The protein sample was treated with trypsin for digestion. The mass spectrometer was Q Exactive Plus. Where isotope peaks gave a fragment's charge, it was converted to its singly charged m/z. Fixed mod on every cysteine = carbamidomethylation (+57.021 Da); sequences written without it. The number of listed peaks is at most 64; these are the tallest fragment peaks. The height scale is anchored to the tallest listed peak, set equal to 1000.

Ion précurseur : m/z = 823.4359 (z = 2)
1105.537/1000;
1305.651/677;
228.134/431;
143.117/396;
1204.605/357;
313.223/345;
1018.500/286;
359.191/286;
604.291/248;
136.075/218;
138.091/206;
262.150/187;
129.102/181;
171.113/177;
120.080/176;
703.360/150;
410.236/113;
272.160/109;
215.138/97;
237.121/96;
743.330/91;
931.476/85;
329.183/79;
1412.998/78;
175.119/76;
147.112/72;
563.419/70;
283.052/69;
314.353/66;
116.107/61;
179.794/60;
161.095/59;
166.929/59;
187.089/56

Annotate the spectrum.
147.112: y1 +K; 359.191: y3 +PD; 604.291: y6 +TGS; 703.360: y7 +V; 931.476: y9 +EV; 1018.500: y10 +S; 1105.537: y11 +S; 1204.605: y12 +V; 1305.651: y13 +T; 171.113: b2 +GL; 228.134: b3 +G; 129.102: y1-H2O; 143.117: a2; 215.138: int(IT); 272.160: int(GIT)

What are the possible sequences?
#1 GLGITVSSEVVTGSPDK (confidence 99%)

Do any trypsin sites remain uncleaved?
Zero.

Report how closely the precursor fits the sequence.
The calculated m/z comes out at 823.4358, for an error of +0.1 ppm.